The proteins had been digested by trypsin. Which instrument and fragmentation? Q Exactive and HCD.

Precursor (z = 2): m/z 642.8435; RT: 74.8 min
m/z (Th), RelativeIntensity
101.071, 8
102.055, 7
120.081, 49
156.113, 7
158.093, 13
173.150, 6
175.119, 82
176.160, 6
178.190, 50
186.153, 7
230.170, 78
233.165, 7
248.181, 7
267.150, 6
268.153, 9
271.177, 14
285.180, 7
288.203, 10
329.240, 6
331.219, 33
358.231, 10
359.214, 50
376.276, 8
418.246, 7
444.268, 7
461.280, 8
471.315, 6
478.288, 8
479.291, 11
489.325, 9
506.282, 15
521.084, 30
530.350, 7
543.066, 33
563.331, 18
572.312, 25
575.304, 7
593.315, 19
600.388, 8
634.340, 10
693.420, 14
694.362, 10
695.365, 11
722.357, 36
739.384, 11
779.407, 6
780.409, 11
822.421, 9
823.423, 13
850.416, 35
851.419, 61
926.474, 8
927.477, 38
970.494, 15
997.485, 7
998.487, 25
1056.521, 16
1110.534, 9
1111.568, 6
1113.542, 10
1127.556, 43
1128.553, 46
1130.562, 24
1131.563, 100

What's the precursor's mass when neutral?
Subtract 1.00728 from the m/z and multiply the result by 2: 1283.672 Da.

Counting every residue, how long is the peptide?
A total of 8 residues.

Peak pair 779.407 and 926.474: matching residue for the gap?
The gap equals 147.067 and corresponds to phenylalanine (F), which has a residue mass of 147.068.

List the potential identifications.
#1 (tmt)-EFSEQFIR (0.99)

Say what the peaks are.
101.071: Q immonium
102.055: E immonium
120.081: F immonium
158.093: y1-NH3+
175.119: y1+
230.170: tag ion
271.177: y2-NH3+
288.203: y2+
331.219: a1+
359.214: b1+
418.246: y3-NH3+
478.288: a2+
506.282: b2+
563.331: y4+
575.304: b3-H2O+
593.315: b3+
694.362: a4+
722.357: b4+
779.407: y6+
822.421: a5+
850.416: b5+
926.474: y7+
997.485: b6+

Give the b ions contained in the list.
b1, b2, b3, b4, b5 and b6.

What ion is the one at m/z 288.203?
m/z 288.203: y2+, the last 2 residues (IR), charge 1+.